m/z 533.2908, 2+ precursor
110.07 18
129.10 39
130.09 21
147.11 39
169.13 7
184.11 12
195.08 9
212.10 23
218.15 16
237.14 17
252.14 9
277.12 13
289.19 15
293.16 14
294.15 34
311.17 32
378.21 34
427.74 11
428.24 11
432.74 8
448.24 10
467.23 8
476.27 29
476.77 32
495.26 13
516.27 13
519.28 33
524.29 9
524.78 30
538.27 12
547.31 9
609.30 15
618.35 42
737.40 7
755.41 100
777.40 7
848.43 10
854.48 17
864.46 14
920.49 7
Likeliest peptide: NPVHVTEAAK
ID confidence: confident
Chemical formula: C46H76N14O15; Monoisotopic mass: 1064.5615 Da; Precursor mass error: +5.2 ppm
Matched peaks: 147.11 y1; 218.15 y2; 289.19 y3; 519.28 y5; 618.35 y6; 755.41 y7; 378.21 y7++; 854.48 y8; 427.74 y8++; 476.27 y9++; 212.10 b2; 311.17 b3; 448.24 b4; 547.31 b5; 777.40 b7; 848.43 b8; 129.10 y1-H2O; 130.09 y1-NH3; 737.40 y7-H2O; 195.08 b2-NH3; 293.16 b3-H2O; 294.15 b3-NH3; 184.11 a2; 524.29 prec-H2O++; 524.78 prec-NH3++; 237.14 int VH; 110.07 imm. H; 428.24 y8++ M+1; 476.77 y9++ M+1

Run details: The sample under study is from Acididesulfobacillus acetoxydans. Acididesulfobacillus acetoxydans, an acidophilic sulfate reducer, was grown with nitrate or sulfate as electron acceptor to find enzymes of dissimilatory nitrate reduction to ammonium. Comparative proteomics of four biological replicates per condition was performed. The sample: strain: DSM 29876; material: cells; medium: anoxic basal medium with glycerol and yeast extract; time: mid-exponential phase; treatment: sulfate as electron acceptor (20 mM sulfate). The proteins had been digested by trypsin. Instrument: Orbitrap Exploris 480, HCD.